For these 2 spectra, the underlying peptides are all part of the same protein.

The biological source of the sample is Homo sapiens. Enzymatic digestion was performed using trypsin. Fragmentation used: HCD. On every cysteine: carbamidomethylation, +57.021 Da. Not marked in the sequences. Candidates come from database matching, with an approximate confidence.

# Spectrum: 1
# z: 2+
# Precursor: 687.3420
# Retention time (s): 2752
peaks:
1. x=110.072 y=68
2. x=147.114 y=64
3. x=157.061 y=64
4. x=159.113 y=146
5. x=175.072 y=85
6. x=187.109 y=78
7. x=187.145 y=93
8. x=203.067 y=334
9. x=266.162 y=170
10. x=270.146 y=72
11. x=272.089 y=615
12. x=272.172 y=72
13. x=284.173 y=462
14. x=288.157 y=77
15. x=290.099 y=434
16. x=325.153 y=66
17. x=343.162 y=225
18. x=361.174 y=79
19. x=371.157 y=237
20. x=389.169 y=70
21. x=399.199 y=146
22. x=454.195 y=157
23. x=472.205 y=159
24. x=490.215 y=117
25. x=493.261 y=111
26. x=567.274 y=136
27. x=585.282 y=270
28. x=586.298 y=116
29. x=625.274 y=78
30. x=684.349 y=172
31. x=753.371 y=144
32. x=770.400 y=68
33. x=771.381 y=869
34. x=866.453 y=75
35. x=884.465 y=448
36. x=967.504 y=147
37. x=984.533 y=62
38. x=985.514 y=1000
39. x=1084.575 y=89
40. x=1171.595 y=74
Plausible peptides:
* SDSVTISVWN(deam)HK, 0.99
Peak labels: 110.072 is imm H, 147.114 is y1, 159.113 is SV-CO internal, 175.072 is a2, 187.109 is SV internal, 203.067 is b2, 266.162 is y2-H2O, 270.146 is SVT-H2O internal, 272.089 is b3-H2O, 284.173 is y2, 288.157 is SVT internal, 290.099 is b3, 361.174 is a4, 371.157 is b4-H2O, 389.169 is b4, 399.199 is y3, 472.205 is b5-H2O, 490.215 is b5, 493.261 is y8++, 585.282 is y4, 684.349 is y5, 753.371 is y6-H2O, 771.381 is y6, 866.453 is y7-H2O, 884.465 is y7, 967.504 is y8-H2O, 985.514 is y8, 1084.575 is y9

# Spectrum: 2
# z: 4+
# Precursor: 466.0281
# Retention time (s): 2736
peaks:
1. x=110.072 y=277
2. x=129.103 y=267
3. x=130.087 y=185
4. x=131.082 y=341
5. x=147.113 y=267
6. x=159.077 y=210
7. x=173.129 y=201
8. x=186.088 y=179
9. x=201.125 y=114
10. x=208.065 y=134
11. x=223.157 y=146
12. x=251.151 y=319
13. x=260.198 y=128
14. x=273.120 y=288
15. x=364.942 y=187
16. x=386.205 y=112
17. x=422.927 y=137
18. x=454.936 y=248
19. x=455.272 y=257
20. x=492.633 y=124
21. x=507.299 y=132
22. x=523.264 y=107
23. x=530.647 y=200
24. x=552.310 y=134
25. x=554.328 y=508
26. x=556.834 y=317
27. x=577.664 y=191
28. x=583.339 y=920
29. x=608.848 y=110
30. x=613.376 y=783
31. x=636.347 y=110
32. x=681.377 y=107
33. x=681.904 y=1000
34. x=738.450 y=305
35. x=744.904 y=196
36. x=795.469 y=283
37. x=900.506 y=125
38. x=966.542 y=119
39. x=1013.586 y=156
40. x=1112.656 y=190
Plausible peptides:
* LSANLHLVLNRQNQLK, 0.99
Peak labels: 110.072 is imm H, 129.103 is y1-H2O, 130.087 is y1-NH3, 131.082 is SA-CO internal, 147.113 is y1, 159.077 is SA internal, 173.129 is a2, 186.088 is AN internal, 201.125 is b2, 223.157 is LH-CO internal, 251.151 is LH internal, 260.198 is y2, 273.120 is SAN internal, 386.205 is b4, 454.936 is y11+++, 455.272 is y11+++ M+1, 492.633 is y12+++, 507.299 is y8++, 530.647 is y13+++, 554.328 is y14+++, 556.834 is y9++, 583.339 is y15+++, 613.376 is y10++, 636.347 is b6, 681.904 is y11++, 738.450 is y12++, 795.469 is y13++, 900.506 is y7, 1013.586 is y8, 1112.656 is y9

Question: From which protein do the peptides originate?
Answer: E3 ubiquitin-protein ligase SMURF2 (SMURF2, Q9HAU4).

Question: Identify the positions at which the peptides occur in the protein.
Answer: SDSVTISVWNHK (72-83), LSANLHLVLNRQNQLK (330-345).

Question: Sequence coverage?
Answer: 28 out of 748 residues (4%).